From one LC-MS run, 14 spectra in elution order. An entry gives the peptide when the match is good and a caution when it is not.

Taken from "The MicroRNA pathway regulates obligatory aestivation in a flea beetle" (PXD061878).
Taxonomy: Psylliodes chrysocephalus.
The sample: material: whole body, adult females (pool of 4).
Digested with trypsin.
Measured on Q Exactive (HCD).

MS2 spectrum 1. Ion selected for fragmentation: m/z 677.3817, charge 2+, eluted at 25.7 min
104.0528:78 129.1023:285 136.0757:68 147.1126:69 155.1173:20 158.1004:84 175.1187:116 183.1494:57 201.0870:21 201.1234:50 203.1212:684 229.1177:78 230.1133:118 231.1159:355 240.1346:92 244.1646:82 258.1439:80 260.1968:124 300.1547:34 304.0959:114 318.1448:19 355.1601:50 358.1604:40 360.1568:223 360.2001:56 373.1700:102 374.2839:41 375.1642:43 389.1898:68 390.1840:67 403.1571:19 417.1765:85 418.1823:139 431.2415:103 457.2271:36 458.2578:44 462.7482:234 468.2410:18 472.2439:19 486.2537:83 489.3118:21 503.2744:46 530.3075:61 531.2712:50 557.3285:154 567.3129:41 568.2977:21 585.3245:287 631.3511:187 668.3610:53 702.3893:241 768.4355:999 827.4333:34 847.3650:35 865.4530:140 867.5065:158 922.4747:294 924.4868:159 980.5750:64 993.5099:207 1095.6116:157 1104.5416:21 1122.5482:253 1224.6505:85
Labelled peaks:
175.12: y1
768.44: y7
867.51: y8
980.58: y9
1095.61: y10
1224.65: y11
258.14: b2
373.17: b3
486.25: b4
585.32: b5
240.13: b2-H2O
355.16: b3-H2O
468.24: b4-H2O
567.31: b5-H2O
568.30: b5-NH3
458.26: a4
557.33: a5
668.36: parent-NH3 2+
358.16: int(EDL)
457.23: int(EDLV)
Suggested sequence: KEDLVPTNAPIR as its M+1 isotope (prob. 99%)
Modified residues: none; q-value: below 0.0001; Protein: Fatty acid synthase (PSYICH_LOCUS3221, A0A9P0G9W7)

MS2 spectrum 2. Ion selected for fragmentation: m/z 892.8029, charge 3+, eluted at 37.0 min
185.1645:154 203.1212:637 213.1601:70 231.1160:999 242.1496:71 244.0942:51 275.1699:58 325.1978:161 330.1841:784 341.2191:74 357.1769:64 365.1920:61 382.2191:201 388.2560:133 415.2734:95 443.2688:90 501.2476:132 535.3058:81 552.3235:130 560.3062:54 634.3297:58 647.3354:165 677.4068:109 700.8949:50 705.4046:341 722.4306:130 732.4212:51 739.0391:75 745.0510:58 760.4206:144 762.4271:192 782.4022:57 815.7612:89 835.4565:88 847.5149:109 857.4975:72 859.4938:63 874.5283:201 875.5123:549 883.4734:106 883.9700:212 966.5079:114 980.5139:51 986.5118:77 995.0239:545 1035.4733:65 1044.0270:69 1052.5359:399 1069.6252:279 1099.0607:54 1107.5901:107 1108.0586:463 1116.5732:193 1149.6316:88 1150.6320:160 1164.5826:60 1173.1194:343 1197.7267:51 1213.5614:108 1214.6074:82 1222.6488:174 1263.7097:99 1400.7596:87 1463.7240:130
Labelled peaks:
275.17: y2
388.26: y3
560.31: y5
647.34: y6
760.42: y7
859.49: y8
1069.63: y10
535.31: y10 2+
1197.73: y11
732.42: y13 2+
966.51: y17 2+
995.02: y18 2+
1052.54: y19 2+
1116.57: y20 2+
1173.12: y21 2+
1222.65: y22 2+
231.12: b2
330.18: b3
443.27: b4
986.51: y18-NH3 2+
1044.03: y19-NH3 2+
1108.06: y20-NH3 2+
1164.58: y21-NH3 2+
203.12: a2
415.27: a4
185.16: int(VI-CO)
213.16: int(VI)
242.15: int(IQ)
244.09: int(QD)
341.22: int(VIQ)
357.18: int(IQD)
Suggested sequence: MVVIQDGPNQEHEKPLVISGDLQK as its M+2 isotope (prob. 99%)
Modified residues: none; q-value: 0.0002; Protein: K Homology domain-containing protein (PSYICH_LOCUS3491, A0A9P0CEI0)

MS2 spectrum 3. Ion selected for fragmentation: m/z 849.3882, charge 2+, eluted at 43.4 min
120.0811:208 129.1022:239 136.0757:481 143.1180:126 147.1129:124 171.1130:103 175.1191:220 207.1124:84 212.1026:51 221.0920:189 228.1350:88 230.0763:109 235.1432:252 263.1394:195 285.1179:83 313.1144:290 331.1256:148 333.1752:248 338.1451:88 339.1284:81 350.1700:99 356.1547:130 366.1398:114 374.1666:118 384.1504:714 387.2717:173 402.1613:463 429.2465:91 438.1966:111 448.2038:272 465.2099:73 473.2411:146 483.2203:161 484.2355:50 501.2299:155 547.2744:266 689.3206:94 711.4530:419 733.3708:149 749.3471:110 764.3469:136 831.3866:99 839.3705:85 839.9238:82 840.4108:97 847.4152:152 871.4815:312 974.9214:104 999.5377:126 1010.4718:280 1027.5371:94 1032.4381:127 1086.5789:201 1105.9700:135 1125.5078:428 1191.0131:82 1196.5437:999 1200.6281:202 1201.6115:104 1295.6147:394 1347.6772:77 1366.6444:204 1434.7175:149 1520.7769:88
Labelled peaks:
147.11: y1
333.18: y3
448.20: y4
547.27: y5
733.37: y7
847.42: y8
1010.47: y9
1125.51: y10
1196.54: y11
1295.61: y12
1366.64: y13
230.08: b3
331.13: b4
402.16: b5
501.23: b6
129.10: y1-H2O
313.11: b4-H2O
384.15: b5-H2O
483.22: b6-H2O
374.17: a5
143.12: int(AV-CO)
171.11: int(AV)
136.08: immonium Y
Suggested sequence: N[Deamidated]GGTAVADYNSVVDGEK as its M+1 isotope (prob. 90%)
Modified residues: deamidation on N1; Protein: Peroxisomal multifunctional enzyme type 2 (PSYICH_LOCUS8535, A0A9P0GF57)

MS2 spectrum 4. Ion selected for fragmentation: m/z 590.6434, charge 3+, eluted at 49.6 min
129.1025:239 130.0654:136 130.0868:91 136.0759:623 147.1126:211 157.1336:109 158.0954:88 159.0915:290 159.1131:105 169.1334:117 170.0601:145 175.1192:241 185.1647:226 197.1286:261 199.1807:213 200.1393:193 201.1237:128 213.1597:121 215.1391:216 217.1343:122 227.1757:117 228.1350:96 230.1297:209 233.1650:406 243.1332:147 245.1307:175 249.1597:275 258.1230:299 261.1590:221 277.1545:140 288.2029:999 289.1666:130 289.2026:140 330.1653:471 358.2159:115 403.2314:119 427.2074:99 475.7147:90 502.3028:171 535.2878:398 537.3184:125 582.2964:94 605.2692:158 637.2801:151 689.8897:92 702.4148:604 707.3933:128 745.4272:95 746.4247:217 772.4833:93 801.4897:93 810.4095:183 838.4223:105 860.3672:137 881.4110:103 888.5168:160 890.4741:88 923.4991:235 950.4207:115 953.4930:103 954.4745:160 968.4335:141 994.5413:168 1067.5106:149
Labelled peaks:
175.12: y1
288.20: y2
403.23: y3
502.30: y4
702.41: y6
801.49: y7
888.52: y8
637.28: b5
881.41: b7
968.43: b8
1067.51: b9
158.10: y1-NH3
950.42: b8-H2O
475.71: b8-H2O 2+
136.08: immonium Y
Suggested sequence: YSKEEPFSVISVDIR as its M+1 isotope (prob. 99%)
Modified residues: none; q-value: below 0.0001; Protein: ubiquitinyl hydrolase 1 (PSYICH_LOCUS11380, A0A9P0D6B1)

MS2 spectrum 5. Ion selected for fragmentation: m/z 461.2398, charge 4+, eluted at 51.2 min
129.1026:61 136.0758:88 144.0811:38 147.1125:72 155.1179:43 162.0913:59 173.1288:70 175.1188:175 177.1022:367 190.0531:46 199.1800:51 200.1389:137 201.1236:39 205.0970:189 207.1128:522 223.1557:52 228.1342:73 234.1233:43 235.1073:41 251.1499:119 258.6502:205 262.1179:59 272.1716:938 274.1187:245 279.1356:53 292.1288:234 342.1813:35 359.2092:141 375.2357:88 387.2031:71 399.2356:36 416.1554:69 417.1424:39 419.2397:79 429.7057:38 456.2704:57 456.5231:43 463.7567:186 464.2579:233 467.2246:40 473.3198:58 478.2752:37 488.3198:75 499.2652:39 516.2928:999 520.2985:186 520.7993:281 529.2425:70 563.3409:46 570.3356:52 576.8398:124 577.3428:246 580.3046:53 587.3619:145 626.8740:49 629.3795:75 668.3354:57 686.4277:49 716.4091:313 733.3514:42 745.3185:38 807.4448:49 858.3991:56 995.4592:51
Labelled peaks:
175.12: y1
272.17: y2
235.11: b2
463.76: b8 2+
807.44: b7-H2O
207.11: a2
416.16: int(HYD)
467.22: int(HITD)
478.28: int(NILH)
529.24: int(DIHY)
136.08: immonium Y
464.26: b8 2+ 13C
Suggested sequence: SFNILHITDIHYDPR as its M+1 isotope (prob. 45%)

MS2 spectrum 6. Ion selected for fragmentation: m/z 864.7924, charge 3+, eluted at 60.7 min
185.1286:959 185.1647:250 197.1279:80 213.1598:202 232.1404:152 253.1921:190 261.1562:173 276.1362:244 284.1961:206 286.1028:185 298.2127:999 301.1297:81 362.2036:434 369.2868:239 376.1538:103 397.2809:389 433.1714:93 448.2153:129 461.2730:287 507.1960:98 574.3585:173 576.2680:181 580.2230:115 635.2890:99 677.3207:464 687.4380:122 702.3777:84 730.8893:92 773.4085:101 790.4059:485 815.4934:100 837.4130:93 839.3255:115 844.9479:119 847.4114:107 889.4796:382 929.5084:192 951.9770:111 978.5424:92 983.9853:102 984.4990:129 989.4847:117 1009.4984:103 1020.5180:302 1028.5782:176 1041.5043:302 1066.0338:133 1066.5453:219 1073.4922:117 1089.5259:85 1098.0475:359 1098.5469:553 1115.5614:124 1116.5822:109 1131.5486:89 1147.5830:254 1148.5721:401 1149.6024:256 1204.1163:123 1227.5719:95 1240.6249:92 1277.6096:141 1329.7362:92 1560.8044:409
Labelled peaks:
261.16: y2
362.20: y3
461.27: y4
574.36: y5
687.44: y6
815.49: y7
1560.80: y14
844.95: y15 2+
983.99: y17 2+
1041.50: y18 2+
1098.05: y19 2+
1147.58: y20 2+
1204.12: y21 2+
185.13: b2
298.21: b3
397.28: b4
1009.50: b18 2+
1066.03: b19 2+
1089.53: y19-NH3 2+
1240.62: b11-NH3
369.29: a4
185.16: int(LV-CO)
213.16: int(LV)
284.20: int(ALV)
376.15: int(IDM[Oxidation])
507.20: int(IDM[Oxidation]M)
1098.55: y19 2+ 13C
Suggested sequence: IALVIDM[Oxidation]MKPENAGNYQLLVTNK as its M+1 isotope (prob. 55%) or IALVIDMM[Oxidation]KPENAGNYQLLVTNK as its M+1 isotope (prob. 40%)
Too few site-determining ions to place the modification firmly.
Protein: Obscurin (PSYICH_LOCUS8494, A0A9P0GFX6)

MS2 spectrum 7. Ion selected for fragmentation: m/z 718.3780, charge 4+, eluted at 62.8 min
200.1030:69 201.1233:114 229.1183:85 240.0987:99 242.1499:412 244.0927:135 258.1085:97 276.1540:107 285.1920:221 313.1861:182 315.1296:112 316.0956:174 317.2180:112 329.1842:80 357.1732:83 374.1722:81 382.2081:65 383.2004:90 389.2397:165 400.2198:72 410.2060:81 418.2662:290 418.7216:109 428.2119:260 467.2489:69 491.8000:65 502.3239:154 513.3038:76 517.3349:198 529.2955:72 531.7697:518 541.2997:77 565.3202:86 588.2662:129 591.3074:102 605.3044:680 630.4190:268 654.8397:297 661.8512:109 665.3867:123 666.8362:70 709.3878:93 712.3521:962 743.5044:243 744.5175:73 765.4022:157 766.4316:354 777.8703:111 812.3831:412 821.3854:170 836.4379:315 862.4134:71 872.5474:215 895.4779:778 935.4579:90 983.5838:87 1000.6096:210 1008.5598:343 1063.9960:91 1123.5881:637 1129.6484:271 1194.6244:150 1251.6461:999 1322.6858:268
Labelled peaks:
317.22: y3
418.27: y4
517.33: y5
630.42: y6
743.50: y7
872.55: y8
1000.61: y9
1129.65: y10
565.32: b5
765.40: b7
383.20: b7 2+
836.44: b8
418.72: b8 2+
467.25: b9 2+
531.77: b10 2+
605.30: b11 2+
654.84: b12 2+
712.35: b13 2+
777.87: b14 2+
821.39: b15 2+
1064.00: b19 2+
201.12: y4-NH3 2+
983.58: y9-NH3
491.80: y9-H2O 2+
895.48: y16-H2O 2+
410.21: b8-NH3 2+
812.38: b15-H2O 2+
862.41: b16-NH3 2+
229.12: int(VE)
240.10: int(EQ-H2O)
258.11: int(EQ)
374.17: int(PEF)
588.27: int(PEFVD)
Suggested sequence: RASIHAEAPEFVDMSVEQEILVTGIK as its M+1 isotope (prob. 99%)
Modified residues: none; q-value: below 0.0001

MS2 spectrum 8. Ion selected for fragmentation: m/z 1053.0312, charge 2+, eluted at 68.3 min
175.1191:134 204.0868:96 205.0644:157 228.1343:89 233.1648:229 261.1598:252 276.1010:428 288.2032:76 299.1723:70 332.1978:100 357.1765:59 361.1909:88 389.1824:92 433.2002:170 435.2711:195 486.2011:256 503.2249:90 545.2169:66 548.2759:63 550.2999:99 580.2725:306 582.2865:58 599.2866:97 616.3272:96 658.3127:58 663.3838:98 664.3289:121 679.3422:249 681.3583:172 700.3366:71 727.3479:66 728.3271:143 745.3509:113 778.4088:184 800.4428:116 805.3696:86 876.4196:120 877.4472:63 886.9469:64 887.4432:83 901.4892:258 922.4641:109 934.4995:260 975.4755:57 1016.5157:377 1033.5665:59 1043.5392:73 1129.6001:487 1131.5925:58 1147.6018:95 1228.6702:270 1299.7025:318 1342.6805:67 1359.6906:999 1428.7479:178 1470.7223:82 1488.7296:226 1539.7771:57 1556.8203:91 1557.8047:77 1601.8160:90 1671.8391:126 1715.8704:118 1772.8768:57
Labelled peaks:
175.12: y1
288.20: y2
435.27: y3
550.30: y4
663.38: y5
800.44: y6
901.49: y7
1016.52: y8
1129.60: y9
1228.67: y10
1299.70: y11
1428.75: y12
1556.82: y13
1671.84: y14
1772.88: y15
886.95: y15 2+
922.46: y16 2+
261.16: b2
332.20: b3
548.28: b5
805.37: b7
876.42: b8
975.48: b9
1539.78: y13-NH3
658.31: b6-H2O
233.16: a2
1043.54: parent-H2O 2+
887.44: y15 2+ 13C
Suggested sequence: FLATDQEAVIDTHLDFLR as its M+1 isotope (prob. 90%)
Modified residues: none; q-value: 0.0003; Protein: Hcy-binding domain-containing protein (PSYICH_LOCUS9505, A0A9P0CUK6)

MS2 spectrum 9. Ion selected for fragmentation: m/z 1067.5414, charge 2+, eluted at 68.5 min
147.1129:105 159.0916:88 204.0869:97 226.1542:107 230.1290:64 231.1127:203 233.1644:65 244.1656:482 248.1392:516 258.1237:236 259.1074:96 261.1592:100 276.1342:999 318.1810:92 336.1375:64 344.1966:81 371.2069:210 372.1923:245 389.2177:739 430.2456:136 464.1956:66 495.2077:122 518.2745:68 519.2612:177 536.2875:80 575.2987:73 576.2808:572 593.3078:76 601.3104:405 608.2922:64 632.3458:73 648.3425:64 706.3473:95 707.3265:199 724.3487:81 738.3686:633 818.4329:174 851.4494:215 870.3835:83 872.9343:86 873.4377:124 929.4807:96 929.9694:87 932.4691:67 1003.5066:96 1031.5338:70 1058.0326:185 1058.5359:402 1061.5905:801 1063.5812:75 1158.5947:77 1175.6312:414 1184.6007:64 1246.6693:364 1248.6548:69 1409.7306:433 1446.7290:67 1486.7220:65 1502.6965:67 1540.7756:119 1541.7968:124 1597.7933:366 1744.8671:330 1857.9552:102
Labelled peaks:
147.11: y1
244.17: y2
430.25: y3
601.31: y5
738.37: y6
851.45: y7
1061.59: y9
1175.63: y10
1246.67: y11
1409.73: y12
1540.78: y13
1597.79: y14
1744.87: y15
872.93: y15 2+
1857.96: y16
929.48: y16 2+
276.13: b2
389.22: b3
536.29: b4
593.31: b5
724.35: b6
226.15: y2-H2O
258.12: b2-H2O
259.11: b2-NH3
371.21: b3-H2O
372.19: b3-NH3
518.27: b4-H2O
519.26: b4-NH3
575.30: b5-H2O
576.28: b5-NH3
707.33: b6-NH3
870.38: b7-NH3
248.14: a2
1058.03: parent-H2O 2+
1058.54: parent-NH3 2+
233.16: int(FI-CO)
261.16: int(FI)
318.18: int(IFG)
336.14: int(FGM)
495.21: int(HGNW)
159.09: immonium W
873.44: y15 2+ 13C
Suggested sequence: QFIFGMYANPIIHGNWPK as its M+1 isotope (prob. 99%)
Modified residues: none; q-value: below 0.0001

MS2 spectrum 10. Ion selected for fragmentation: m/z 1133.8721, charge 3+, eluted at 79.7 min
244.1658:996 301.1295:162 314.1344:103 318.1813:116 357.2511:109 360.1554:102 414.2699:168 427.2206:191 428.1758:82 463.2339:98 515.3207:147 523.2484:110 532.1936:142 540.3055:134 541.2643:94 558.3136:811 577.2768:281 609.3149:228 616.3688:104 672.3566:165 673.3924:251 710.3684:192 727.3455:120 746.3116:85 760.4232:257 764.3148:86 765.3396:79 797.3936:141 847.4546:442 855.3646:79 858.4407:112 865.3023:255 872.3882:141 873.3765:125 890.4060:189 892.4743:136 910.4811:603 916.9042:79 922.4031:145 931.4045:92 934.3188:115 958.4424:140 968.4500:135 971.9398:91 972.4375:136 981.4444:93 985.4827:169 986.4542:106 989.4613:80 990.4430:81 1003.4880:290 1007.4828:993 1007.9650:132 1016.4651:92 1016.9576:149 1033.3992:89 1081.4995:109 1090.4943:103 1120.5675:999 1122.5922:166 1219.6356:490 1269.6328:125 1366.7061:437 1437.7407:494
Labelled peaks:
244.17: y2
357.25: y3
414.27: y4
515.32: y5
616.37: y6
673.39: y7
760.42: y8
847.45: y9
1007.48: y10
1120.57: y11
1219.64: y12
1366.71: y13
1437.74: y14
797.39: b7
910.48: b8
1269.63: b11
931.40: b17 2+
1016.47: b19 2+
710.37: y14-H2O 2+
892.47: b8-H2O
922.40: b17-H2O 2+
971.94: b18-H2O 2+
972.44: b18-NH3 2+
318.18: int(VAF)
360.16: int(PFD)
609.31: int(PHNFL)
Suggested sequence: TVTPHNFLPFDGDSMDSVAFVLC[Carbamidomethyl]SSGTTGLPK as its M+2 isotope (prob. 99%)
Modified residues: carbamidomethylation on C23; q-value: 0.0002; Protein: Luciferin 4-monooxygenase (PSYICH_LOCUS13483, A0A9P0D2T8)

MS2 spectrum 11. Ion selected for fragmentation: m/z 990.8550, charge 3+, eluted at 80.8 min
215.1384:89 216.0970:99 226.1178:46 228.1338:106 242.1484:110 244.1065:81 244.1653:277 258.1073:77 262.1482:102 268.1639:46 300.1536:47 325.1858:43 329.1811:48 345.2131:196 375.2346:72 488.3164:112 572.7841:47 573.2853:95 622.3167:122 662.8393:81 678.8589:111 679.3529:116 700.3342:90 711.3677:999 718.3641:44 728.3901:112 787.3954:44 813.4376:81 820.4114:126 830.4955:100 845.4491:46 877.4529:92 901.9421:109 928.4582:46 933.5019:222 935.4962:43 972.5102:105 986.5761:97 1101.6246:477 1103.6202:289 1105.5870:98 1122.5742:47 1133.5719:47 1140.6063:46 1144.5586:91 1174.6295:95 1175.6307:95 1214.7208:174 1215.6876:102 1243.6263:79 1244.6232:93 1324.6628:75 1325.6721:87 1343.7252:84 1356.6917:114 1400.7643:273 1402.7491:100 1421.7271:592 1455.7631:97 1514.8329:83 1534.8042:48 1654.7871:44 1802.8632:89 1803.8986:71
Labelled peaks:
1324.66: y12
662.84: y12 2+
1421.73: y13
711.37: y13 2+
1534.80: y14
216.10: b2
329.18: b3
1133.57: b11
1122.57: y10-H2O
1174.63: y22-NH3 2+
1325.67: y12 13C
Suggested sequence: NTLTSSLSSELTSLLPPSVSSTQLQSYK as its M+2 isotope (prob. 90%)
Modified residues: none; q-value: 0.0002; Protein: UBR-type domain-containing protein (PSYICH_LOCUS7498, A0A9P0GEA6)

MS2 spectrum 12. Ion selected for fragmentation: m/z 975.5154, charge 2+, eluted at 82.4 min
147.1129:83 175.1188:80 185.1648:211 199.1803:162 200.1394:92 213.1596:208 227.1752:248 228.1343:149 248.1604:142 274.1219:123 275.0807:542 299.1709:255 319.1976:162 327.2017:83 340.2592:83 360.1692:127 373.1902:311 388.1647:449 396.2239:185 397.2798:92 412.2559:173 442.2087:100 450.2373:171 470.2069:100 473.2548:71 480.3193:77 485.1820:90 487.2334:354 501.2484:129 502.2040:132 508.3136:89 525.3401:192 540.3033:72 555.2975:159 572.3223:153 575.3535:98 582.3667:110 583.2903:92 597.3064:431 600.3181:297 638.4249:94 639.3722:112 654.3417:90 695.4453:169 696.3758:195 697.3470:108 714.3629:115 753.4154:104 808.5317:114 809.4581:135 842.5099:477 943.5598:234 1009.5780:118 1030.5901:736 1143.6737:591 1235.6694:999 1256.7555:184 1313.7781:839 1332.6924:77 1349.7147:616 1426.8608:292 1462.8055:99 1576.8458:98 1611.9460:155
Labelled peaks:
147.11: y1
248.16: y2
319.20: y3
450.24: y4
597.31: y5
696.38: y6
809.46: y7
1009.58: y9
1235.67: y11
1349.71: y12
1462.81: y13
1576.85: y14
213.16: b2
373.19: b3
487.23: b4
600.32: b5
714.36: b6
1332.69: y12-NH3
470.21: b4-NH3
583.29: b5-NH3
185.16: a2
572.32: a5
388.16: int(LC[Carbamidomethyl]N)
501.25: int(LC[Carbamidomethyl]NI)
502.20: int(C[Carbamidomethyl]NIN)
540.30: int(PESLL)
639.37: int(PESLLV)
Suggested sequence: VLC[Carbamidomethyl]NINPESLLVFMATK as its M+1 isotope (prob. 99%)
Modified residues: carbamidomethylation on C3; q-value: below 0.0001; Protein: Tripeptidyl-peptidase 2 (PSYICH_LOCUS4448, A0A9P0CNZ8)

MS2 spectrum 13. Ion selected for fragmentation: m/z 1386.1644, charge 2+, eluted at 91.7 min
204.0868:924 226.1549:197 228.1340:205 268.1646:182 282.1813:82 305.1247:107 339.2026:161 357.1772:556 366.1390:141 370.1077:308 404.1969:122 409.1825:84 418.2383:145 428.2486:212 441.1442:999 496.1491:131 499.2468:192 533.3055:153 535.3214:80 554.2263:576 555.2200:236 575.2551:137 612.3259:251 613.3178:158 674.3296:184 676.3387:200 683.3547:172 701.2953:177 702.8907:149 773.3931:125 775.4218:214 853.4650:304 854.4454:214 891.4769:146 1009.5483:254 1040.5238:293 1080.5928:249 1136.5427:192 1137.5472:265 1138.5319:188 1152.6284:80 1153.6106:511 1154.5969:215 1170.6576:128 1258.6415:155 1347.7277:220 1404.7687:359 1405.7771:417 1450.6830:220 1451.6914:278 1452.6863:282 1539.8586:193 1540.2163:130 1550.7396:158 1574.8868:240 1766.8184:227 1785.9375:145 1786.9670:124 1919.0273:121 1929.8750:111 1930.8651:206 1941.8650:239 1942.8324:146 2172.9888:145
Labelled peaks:
533.31: y4
775.42: y6
1136.54: y9
1451.69: y12
1550.74: y13
1766.82: y15
1929.88: y16
228.13: b2
357.18: b3
1137.55: y9 13C
1452.69: y12 13C
1930.87: y16 13C
Suggested sequence: LNEIQNQYSEVSN[Deamidated]IMDDLESWLK as its M+2 isotope (prob. 65%)

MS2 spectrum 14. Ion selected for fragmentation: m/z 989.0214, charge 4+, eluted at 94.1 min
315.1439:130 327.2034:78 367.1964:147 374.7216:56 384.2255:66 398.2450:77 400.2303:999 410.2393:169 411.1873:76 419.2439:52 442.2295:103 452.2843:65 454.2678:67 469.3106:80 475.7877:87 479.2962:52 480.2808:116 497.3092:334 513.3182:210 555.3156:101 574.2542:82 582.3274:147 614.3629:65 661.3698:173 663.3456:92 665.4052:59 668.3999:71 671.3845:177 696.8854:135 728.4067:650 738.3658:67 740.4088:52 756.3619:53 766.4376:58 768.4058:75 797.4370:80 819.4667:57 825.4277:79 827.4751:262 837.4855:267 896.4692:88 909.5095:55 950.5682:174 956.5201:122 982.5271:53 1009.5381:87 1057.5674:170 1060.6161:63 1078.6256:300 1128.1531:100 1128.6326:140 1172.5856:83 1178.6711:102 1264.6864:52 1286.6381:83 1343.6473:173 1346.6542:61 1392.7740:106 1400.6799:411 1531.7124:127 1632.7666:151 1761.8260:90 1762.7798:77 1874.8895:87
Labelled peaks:
400.23: y3
513.32: y4
614.36: y5
671.38: y6
728.41: y7
827.48: y8
956.52: y9
1057.57: y10
1172.59: y11
1286.64: y12
1343.65: y13
1400.68: y14
327.20: b3
384.23: b4
497.31: b5
665.41: b7
837.49: b9
950.57: b10
1078.63: b11
1392.77: b14
367.20: b4-NH3
479.30: b5-H2O
480.28: b5-NH3
819.47: b9-H2O
1060.62: b11-H2O
469.31: a5
315.14: int(QW)
454.27: int(PATAI)
582.33: int(PATAIQ)
Suggested sequence: QVVGLPATAIQWGAIGDVGLILETM[Oxidation]GGNDTEVGGTLPQR as its M+3 isotope (prob. 99%)
Modified residues: oxidation on M25; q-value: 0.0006; Protein: Fatty acid synthase (PSYICH_LOCUS15116, A0A9P0DBQ1)